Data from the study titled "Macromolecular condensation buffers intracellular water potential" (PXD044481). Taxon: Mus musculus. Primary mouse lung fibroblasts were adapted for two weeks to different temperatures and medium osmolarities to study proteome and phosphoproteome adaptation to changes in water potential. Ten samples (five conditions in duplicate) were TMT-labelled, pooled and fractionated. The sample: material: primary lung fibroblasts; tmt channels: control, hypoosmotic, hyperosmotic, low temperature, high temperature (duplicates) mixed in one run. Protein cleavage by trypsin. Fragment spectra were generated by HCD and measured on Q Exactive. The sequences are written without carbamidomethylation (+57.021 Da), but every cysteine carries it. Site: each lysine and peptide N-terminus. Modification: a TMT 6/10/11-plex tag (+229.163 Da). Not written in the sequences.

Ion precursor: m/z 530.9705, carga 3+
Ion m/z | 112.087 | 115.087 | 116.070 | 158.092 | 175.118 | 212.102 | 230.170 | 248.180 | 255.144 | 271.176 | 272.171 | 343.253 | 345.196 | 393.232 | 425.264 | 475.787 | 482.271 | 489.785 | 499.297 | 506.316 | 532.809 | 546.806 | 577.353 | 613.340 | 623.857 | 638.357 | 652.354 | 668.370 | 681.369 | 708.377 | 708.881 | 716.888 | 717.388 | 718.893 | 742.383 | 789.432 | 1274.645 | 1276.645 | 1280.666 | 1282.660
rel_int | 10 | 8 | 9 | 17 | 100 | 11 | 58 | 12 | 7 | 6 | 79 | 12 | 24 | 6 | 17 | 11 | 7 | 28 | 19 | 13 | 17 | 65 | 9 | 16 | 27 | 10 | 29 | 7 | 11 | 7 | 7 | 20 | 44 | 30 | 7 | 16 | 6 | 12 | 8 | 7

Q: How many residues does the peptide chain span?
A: 9 residues.

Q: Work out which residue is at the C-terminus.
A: Arginine (R)

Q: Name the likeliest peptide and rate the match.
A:
  DFKENPNLR: 0.99

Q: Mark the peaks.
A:
y1 +R	175.12
y4 +PNL	499.30
y5 +N	613.34
y6 +E	742.38
y8^2+ +FK	623.86
b1 +D	345.20
b3^2+ +FK	425.26
b4^2+ +E	489.79
b5^2+ +N	546.81
b7^2+ +PN	652.35
y1-NH3	158.09
y2-NH3	271.18
y4-NH3	482.27
int. NP	212.10
imm. R-NH3	112.09
intact tag	230.17

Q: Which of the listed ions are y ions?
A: y1, y4, y5, y6 and y8.

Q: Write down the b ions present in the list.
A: b1, b3, b4, b5 and b7.

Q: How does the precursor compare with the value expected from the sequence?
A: Against the calculated m/z of 530.9717, the error is -2.2 ppm.

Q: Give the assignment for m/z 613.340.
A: m/z 613.340 is identified as y5, representing the last 5 residues (NPNLR), charge 1+.